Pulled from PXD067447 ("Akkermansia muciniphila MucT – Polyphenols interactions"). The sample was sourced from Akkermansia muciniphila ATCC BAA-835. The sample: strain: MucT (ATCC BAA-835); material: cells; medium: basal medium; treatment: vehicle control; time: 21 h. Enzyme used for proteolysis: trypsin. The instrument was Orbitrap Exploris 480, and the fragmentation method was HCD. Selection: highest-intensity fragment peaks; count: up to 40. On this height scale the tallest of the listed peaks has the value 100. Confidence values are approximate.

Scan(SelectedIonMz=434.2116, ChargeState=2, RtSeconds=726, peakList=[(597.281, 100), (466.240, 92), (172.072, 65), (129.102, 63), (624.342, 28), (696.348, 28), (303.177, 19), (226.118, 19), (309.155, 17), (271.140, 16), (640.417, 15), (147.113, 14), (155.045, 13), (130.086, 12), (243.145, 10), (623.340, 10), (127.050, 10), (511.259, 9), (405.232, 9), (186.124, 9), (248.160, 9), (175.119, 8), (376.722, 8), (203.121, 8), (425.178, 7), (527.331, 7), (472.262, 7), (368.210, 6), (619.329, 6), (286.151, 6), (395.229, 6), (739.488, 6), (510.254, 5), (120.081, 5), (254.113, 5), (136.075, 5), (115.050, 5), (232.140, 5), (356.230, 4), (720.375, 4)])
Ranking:
  GNVMYAGR - 99%
Modified residues: none | Precursor error: +2.0 ppm | Cleavages seen: 6 of 7 | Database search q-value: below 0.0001 | From protein: Argininosuccinate synthase (argG, B2UP27) | Position in protein: 373-380 | Taxon: Akkermansia muciniphila
Fragment assignments: 136.08 (immonium Y), 155.05 (b2-NH3), 172.07 (b2), 175.12 (y1), 232.14 (y2), 243.15 (a3), 254.11 (b3-NH3), 271.14 (b3), 286.15 (y3-NH3), 303.18 (y3), 466.24 (y4), 597.28 (y5), 696.35 (y6)
Further peaks fit a co-eluting peptide: GGKLDFTK, 2+, precursor 433.24. Ions: 115.05 (b2), 147.11 (y1), 248.16 (y2), 356.23 (b4), 395.23 (y3), 510.25 (y4), 623.34 (y5)